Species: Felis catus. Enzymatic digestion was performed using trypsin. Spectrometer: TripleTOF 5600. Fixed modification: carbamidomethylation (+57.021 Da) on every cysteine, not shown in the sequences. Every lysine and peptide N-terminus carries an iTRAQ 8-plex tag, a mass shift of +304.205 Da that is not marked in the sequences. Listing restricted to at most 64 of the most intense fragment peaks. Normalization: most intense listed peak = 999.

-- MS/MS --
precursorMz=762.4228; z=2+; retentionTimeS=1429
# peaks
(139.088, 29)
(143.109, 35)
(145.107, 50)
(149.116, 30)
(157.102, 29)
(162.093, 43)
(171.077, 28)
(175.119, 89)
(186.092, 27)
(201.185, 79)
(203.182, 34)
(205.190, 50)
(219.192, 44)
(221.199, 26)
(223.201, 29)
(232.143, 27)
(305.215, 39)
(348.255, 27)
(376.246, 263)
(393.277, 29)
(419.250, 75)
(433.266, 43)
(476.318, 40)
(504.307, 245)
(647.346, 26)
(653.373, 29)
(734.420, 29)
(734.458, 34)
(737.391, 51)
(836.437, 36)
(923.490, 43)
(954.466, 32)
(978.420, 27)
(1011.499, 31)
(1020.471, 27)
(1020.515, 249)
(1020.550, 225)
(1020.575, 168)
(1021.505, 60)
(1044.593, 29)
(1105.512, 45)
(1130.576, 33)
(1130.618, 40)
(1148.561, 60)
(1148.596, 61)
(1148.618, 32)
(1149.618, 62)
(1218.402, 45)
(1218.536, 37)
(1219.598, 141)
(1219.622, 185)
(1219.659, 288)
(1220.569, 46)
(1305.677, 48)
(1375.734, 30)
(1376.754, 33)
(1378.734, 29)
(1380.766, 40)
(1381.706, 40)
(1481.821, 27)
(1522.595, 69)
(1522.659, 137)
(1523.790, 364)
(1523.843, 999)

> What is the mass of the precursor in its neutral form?
The expression (m/z − 1.00728) × 2 evaluates to 1522.831 Da.

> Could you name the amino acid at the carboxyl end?
Arginine, i.e. R.

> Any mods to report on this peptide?
No modification to report.

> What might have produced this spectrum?
AQPSVSLGAAYR
Reliability: confident, 99%
Close rivals: none

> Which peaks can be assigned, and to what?
y1 (175.12); a1 (348.26); b1 (376.25); a2 (476.32); b2 (504.31); y7 (737.39); y9 (923.49); y10 (1020.55); b8 (1044.59); y11-H2O (1130.58); y11 (1148.60); precursor (1523.84)

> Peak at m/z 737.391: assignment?
mz=737.391; ion=y7; description=the last 7 residues (SLGAAYR), charge 1+